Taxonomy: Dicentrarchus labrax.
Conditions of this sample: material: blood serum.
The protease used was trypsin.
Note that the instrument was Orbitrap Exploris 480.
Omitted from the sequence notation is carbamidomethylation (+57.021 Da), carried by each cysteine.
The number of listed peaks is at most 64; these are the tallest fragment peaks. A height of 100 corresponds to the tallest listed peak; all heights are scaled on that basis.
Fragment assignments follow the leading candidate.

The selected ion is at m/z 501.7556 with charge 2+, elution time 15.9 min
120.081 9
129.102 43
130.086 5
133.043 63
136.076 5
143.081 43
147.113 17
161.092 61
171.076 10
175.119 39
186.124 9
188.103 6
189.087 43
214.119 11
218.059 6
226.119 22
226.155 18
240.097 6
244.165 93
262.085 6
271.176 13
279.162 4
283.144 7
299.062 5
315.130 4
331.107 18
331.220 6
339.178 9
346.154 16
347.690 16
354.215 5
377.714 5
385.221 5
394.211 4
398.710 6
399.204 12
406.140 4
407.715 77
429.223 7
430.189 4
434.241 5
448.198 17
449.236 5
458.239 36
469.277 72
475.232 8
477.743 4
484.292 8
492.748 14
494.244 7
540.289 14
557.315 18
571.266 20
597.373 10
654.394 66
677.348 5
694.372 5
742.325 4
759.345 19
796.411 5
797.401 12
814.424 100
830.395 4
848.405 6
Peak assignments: y1 at 147.113, y2 at 244.165, y4 at 469.277, y5 at 597.373, y6 at 654.394, y7 at 814.424, y7^2 at 407.715, y8^2 at 458.239, b2 at 189.087, b4 at 406.140, b7 at 759.345, y1-H2O at 129.102, y1-NH3 at 130.086, y2-H2O at 226.155, y3-H2O at 354.215, y7-NH3 at 797.401, y7-NH3^2 at 399.204, y8-H2O^2 at 449.236, b2-H2O at 171.076, b3-H2O at 331.107, b7-NH3 at 742.325, a2 at 161.092, parent-H2O^2 at 492.748, int GK at 186.124, int CG at 218.059, int PQ at 226.119, int TC at 262.085, int CGK at 346.154, C(cam) immonium at 133.043
Shortlist:
  STCGKPQPK, probability 99%
Modifications: only the fixed ones; Theoretical neutral mass: 1001.4964 Da; Precursor mass error: +0.2 ppm; Specificity: one end was not made by the enzyme